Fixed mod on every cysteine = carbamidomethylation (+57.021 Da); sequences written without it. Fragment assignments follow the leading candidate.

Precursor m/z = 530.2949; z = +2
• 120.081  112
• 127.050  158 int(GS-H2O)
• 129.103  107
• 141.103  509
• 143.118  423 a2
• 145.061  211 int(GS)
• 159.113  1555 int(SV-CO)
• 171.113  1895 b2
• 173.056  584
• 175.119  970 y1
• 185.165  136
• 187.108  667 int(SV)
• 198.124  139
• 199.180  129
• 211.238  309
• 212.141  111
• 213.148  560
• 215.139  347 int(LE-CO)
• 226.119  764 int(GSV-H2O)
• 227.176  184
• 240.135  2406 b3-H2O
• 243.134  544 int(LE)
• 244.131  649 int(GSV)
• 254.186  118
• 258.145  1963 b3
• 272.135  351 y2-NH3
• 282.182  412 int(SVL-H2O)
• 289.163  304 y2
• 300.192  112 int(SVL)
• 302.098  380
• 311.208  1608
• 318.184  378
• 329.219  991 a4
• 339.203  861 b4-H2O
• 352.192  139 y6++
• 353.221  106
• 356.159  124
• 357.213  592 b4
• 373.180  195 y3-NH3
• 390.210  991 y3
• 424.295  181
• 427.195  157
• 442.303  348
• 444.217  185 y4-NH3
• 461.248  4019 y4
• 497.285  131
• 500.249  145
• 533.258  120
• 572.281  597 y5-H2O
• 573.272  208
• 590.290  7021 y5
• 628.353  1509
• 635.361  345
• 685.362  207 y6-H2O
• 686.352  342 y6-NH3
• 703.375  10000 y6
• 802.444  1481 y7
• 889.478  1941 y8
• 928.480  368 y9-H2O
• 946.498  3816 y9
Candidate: LGSVLEATNR - almost certain, 99%
Modifications: none; Elemental formula: C44H78N14O16; Theoretical neutral mass: 1058.5720 Da; Error: +3.0 ppm; Share of listed intensity explained: 84%; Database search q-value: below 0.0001; Species: Brucella abortus; Residues whose order the peaks leave open: none

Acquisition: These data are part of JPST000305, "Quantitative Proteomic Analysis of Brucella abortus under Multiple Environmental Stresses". Sample: Brucella abortus. Cells were washed, sonicated in lysis buffer, then proteins were reduced, alkylated and trypsin-digested in solution. Nano-LC C18, 195 min gradient, Q Exactive HF, data-dependent top-15 HCD, label-free quantification with Proteome Discoverer/SEQUEST. Conditions of this sample: strain: 104-M; material: cells. Protein cleavage by trypsin.